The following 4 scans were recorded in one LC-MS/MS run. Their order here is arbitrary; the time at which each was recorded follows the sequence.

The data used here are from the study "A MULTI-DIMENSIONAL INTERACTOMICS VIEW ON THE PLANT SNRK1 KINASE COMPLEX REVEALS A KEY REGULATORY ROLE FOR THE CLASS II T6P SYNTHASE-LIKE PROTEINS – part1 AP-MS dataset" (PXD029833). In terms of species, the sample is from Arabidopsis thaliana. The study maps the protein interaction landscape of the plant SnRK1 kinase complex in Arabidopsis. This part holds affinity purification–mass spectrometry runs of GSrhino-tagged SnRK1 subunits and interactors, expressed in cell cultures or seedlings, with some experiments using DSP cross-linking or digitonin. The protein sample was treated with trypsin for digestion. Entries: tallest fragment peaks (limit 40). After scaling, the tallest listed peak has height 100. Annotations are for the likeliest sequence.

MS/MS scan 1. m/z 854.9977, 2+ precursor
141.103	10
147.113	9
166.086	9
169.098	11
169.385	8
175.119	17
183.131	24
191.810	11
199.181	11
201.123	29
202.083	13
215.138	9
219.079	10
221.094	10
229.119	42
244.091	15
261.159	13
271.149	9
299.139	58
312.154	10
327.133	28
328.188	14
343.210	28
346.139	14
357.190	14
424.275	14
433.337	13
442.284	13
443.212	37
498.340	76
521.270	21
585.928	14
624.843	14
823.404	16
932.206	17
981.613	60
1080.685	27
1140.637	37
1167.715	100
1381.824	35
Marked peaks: 175.119 y1 +R | 498.340 y4 +PLL | 981.613 y8 | 1080.685 y9 +V | 1167.715 y10 +S | 1381.824 y12 +DV | 229.119 b2 +EV | 328.188 b3 +V | 443.212 b4 +D | 201.123 a2
Top hit: EVVDVSVQELIPLLR
Match probability: 98%
Retention time: 48.8 min

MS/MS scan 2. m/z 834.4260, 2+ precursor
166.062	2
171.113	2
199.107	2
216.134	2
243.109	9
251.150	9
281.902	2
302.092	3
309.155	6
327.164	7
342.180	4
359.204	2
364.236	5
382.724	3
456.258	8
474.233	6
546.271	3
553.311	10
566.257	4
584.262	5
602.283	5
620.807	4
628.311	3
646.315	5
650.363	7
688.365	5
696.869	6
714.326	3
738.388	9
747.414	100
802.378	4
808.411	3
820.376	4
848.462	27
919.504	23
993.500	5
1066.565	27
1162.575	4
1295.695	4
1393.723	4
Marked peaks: 359.204 y3 +PSR | 456.258 y4 +P | 553.311 y5 +P | 650.363 y6 +P | 747.414 y7 +P | 848.462 y8 +T | 919.504 y9 +A | 1066.565 y10 +F | 1295.695 y12 +TQ | 696.869 y13++ +P | 602.283 b6 | 820.376 b8 +FA | 342.180 y3-NH3 | 688.365 y13-NH3++ | 738.388 y14-H2O++ | 584.262 b6-H2O | 802.378 b8-H2O | 171.113 internal TP-CO | 199.107 internal TP | 474.233 internal PTQF
Top hit: SSTPTQFATPPPPPSR
Match probability: 99%
Retention time: 29.6 min

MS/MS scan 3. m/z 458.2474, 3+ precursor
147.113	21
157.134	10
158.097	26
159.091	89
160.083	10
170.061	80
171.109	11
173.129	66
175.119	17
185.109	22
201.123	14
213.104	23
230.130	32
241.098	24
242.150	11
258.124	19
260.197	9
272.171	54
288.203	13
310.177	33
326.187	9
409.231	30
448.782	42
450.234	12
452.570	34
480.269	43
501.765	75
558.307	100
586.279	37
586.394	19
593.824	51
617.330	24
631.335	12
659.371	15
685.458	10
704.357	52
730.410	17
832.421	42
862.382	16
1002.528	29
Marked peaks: 175.119 y1 +R | 272.171 y2 +P | 409.231 y3 +H | 480.269 y4 +A | 617.330 y5 +H | 704.357 y6 +S | 832.421 y7 +Q | 1002.528 y9 +GL | 501.765 y9++ | 558.307 y10++ +L | 593.824 y11++ +A | 258.124 b2 +WA | 230.130 a2 | 452.570 parent-NH3+++ | 242.150 internal LQ | 159.091 Imm-W
Top hit: WALGLQSHAHPR
Match probability: 99%
Retention time: 28.0 min

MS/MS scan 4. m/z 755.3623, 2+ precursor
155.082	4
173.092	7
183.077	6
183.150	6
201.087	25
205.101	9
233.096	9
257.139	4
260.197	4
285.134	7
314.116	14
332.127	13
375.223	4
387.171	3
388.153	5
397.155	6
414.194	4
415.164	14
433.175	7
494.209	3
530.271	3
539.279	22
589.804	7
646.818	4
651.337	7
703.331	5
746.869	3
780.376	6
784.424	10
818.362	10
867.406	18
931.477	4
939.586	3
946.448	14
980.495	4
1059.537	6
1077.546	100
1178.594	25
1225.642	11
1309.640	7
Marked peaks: 260.197 y2 +KL | 375.223 y3 +D | 651.337 y5 +FE | 780.376 y6 +E | 867.406 y7 +S | 980.495 y8 +L | 1077.546 y9 +P | 539.279 y9++ | 1178.594 y10 +T | 589.804 y10++ | 1309.640 y11 +M | 201.087 b2 +EA | 332.127 b3 +M | 433.175 b4 +T | 1059.537 y9-H2O | 530.271 y9-H2O++ | 183.077 b2-H2O | 314.116 b3-H2O | 415.164 b4-H2O | 173.092 a2 | 205.101 internal MT-CO | 233.096 internal MT | 703.331 internal PLSEFE
Top hit: EAMTPLSEFEDKL
Match probability: 99%
Retention time: 43.4 min